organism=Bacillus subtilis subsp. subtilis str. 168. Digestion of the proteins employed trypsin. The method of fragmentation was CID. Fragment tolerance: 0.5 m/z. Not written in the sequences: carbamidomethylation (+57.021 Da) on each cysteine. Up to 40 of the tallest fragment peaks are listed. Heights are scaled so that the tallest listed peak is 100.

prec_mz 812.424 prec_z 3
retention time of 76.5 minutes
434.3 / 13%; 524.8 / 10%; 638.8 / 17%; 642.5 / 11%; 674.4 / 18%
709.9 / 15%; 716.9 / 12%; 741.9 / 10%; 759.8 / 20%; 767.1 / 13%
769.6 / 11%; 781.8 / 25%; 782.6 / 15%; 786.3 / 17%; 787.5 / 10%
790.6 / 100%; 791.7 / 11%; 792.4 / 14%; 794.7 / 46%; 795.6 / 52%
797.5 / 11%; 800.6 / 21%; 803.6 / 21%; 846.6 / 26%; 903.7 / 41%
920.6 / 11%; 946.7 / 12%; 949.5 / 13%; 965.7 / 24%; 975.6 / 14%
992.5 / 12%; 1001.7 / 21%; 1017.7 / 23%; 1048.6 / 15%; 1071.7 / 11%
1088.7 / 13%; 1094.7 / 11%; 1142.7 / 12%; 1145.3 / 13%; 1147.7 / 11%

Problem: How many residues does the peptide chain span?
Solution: The peptide has 24 residues.

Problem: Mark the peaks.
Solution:
434.3: y4
846.6: y8
903.7: y9
1017.7: y10
1088.7: y11
800.6: y16++
949.5: b9
1048.6: b10
524.8: b10++
1147.7: b11
638.8: b12++
674.4: b13++
709.9: b14++
767.1: b15++
795.6: b16++
1001.7: b20++
1094.7: b22++
1145.3: b23++
1071.7: y11-NH3

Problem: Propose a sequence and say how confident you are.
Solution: NAHNIQASIVVEAANGPTTIDATK
Confidence in the match: 0.99
Other contenders: none close